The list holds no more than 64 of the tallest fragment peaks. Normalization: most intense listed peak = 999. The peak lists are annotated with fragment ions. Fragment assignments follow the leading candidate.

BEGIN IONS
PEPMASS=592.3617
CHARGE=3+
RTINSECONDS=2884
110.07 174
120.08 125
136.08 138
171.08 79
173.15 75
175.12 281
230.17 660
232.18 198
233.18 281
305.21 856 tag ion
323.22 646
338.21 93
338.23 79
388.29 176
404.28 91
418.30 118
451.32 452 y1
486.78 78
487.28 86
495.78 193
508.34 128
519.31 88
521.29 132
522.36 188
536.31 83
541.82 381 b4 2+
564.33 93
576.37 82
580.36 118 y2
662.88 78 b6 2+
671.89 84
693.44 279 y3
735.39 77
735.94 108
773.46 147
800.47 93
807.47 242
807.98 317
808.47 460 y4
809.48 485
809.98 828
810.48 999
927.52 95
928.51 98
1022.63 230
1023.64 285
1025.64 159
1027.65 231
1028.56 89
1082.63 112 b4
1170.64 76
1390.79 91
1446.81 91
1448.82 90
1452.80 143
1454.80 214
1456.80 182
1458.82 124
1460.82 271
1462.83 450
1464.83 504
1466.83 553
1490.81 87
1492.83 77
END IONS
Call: [+304.2071]-TK[+304.2071]EN[+0.9840]LEK[+304.2071] (60%); something unlisted (40%)

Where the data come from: Material from Homo sapiens was analysed. Digest: trypsin. The fragmentation method was HCD, and the measurements were made on Orbitrap Exploris 480.